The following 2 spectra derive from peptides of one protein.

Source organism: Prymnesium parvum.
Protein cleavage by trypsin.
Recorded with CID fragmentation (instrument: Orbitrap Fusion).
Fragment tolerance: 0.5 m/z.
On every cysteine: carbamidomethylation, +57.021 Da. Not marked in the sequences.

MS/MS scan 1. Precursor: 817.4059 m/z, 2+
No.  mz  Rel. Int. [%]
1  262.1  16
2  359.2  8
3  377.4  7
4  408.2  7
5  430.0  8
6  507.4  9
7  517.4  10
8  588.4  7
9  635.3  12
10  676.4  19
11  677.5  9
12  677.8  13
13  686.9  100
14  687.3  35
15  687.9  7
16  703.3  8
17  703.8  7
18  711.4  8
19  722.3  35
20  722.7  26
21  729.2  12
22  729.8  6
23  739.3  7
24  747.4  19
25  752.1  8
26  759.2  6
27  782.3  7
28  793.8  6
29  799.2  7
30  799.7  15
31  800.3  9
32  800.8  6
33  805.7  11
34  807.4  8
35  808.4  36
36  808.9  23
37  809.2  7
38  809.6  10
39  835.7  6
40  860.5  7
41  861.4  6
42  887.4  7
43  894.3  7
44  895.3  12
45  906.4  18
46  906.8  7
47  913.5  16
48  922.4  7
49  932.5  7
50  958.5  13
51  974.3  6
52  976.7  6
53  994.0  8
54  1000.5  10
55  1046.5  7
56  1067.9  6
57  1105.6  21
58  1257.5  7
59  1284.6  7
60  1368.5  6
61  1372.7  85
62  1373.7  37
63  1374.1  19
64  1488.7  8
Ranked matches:
1) TCPTQDALASLVETK, probability 99%
Fragment assignments:
262.1,b2
377.4,y3
676.4,y6
677.5,y6 isotope
686.9,y13++
703.3,b6
747.4,y7
808.4,p-H2O++
860.5,y8
887.4,b8
913.5,y9-H2O
958.5,b9
1046.5,y10
1257.5,b12
1372.7,y13
1373.7,y13 isotope

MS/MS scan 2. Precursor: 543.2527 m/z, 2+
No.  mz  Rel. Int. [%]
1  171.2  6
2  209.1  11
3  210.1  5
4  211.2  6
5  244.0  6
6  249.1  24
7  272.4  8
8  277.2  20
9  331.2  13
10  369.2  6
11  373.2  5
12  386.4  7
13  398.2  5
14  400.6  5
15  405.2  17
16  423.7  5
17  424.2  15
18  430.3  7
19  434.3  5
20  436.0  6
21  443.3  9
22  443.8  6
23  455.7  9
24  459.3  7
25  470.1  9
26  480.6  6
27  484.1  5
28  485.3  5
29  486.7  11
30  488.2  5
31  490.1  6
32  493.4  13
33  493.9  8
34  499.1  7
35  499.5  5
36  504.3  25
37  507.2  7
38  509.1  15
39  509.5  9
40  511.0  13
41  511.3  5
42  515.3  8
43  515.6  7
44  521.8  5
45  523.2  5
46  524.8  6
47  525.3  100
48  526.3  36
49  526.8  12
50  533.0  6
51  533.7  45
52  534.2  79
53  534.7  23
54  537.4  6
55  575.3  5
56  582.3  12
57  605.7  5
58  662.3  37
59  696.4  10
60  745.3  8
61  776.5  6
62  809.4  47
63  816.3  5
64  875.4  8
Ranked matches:
1) IYM[Oxidation]SANSGAR, probability 99%
Fragment assignments:
249.1,a2
277.2,b2
373.2,y4-NH3
405.2,y8++
424.2,b3
486.7,y9++
504.3,y5
511.3,b4
534.2,p-H2O++
575.3,y6
582.3,b5
662.3,y7
696.4,b6
809.4,y8

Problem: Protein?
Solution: Acetyl-CoA carboxylase (AB1Y20_000719, A0AB34K683).